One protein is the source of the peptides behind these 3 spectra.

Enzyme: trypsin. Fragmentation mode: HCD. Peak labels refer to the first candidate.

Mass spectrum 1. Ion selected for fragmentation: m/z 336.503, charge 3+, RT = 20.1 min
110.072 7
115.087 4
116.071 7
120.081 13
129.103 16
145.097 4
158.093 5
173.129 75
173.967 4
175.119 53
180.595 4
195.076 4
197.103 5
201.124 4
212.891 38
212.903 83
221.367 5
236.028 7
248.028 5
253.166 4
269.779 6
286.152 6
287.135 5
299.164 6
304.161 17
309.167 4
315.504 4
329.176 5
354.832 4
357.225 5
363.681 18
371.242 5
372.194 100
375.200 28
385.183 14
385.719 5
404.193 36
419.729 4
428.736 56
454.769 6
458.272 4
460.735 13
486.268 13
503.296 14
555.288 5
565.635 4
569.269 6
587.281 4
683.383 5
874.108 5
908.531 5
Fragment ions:
m/z 158.093: y1-NH3
m/z 173.129: a2
m/z 175.119: y1
m/z 201.124: b2
m/z 286.152: y2-H2O
m/z 287.135: y2-NH3
m/z 304.161: y2
m/z 357.225: b3
m/z 372.194: y6-CH4SO 2+
m/z 375.200: y3
m/z 404.193: y6 2+
m/z 428.736: y7-CH4SO 2+
m/z 458.272: a4
m/z 460.735: y7 2+
m/z 486.268: b4
m/z 587.281: y5-CH4SO
Candidates:
1. SLREM(ox)AER 0.99

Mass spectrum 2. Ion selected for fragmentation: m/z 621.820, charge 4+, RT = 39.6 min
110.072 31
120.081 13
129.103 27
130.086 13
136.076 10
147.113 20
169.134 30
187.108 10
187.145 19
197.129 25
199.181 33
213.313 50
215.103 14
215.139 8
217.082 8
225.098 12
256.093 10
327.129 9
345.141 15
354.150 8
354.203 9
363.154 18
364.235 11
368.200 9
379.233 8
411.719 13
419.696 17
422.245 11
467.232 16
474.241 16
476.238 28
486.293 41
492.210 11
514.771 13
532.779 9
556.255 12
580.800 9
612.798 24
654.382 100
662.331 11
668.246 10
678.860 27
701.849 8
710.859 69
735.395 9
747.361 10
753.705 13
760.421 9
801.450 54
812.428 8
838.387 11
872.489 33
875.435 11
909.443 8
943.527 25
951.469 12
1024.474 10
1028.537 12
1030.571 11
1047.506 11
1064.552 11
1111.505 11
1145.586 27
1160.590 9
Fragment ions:
m/z 110.072: imm H
m/z 120.081: imm F
m/z 129.103: y1-H2O
m/z 130.086: y1-NH3
m/z 147.113: y1
m/z 199.181: a2
m/z 364.235: b3
m/z 368.200: b6 2+
m/z 411.719: b7 2+
m/z 422.245: y3
m/z 467.232: b8-H2O 2+
m/z 474.241: y12 3+
m/z 476.238: b8 2+
m/z 532.779: b9 2+
m/z 556.255: y9 2+
m/z 580.800: y10-CH4SO 2+
m/z 612.798: y10 2+
m/z 662.331: y11 2+
m/z 678.860: y12-CH4SO 2+
m/z 701.849: y12-H2O 2+
m/z 710.859: y12 2+
m/z 735.395: b6
m/z 875.435: y15 2+
m/z 909.443: y7
m/z 951.469: b8
m/z 1024.474: y8
m/z 1047.506: y9-CH4SO
m/z 1064.552: b9
m/z 1111.505: y9
m/z 1160.590: y10-CH4SO
Candidates:
1. LLHSFHSELPVLSDSERDM(ox)KK 0.99

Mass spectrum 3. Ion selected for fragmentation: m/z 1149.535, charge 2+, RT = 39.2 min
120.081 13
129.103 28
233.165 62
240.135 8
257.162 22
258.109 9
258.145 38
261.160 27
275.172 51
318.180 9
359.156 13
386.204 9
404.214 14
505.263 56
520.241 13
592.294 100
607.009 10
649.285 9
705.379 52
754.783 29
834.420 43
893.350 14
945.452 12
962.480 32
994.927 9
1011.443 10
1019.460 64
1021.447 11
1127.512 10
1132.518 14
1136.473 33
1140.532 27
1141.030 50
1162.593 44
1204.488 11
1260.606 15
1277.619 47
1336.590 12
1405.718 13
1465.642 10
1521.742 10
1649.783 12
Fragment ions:
m/z 120.081: imm F
m/z 129.103: y1-H2O
m/z 233.165: a2
m/z 257.162: y2-H2O
m/z 258.109: int. QE
m/z 258.145: y2-NH3
m/z 261.160: b2
m/z 275.172: y2
m/z 318.180: b3
m/z 359.156: int. DKD
m/z 386.204: y3-H2O
m/z 404.214: y3
m/z 505.263: y4
m/z 520.241: b5
m/z 592.294: y5
m/z 649.285: b6
m/z 705.379: y6
m/z 834.420: y7
m/z 893.350: b8
m/z 945.452: y8-NH3
m/z 962.480: y8
m/z 1019.460: y18 2+
m/z 1021.447: b9
m/z 1136.473: b10
m/z 1140.532: precursor-H2O 2+
m/z 1141.030: precursor-NH3 2+
m/z 1162.593: y10
m/z 1260.606: y11-NH3
m/z 1277.619: y11
m/z 1336.590: b12
m/z 1405.718: y12
m/z 1649.783: y14
Candidates:
1. FLGSDEEDKDSLQELSTEQK 0.99

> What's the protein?
Nuclear pore complex protein Nup88 (NUP88, Q99567, Homo sapiens).

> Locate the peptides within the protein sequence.
FLGSDEEDKDSLQELSTEQK (427-446), SLREMAER (614-621), LLHSFHSELPVLSDSERDMKK (643-663).

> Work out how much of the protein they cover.
49 of 741 residues (7%).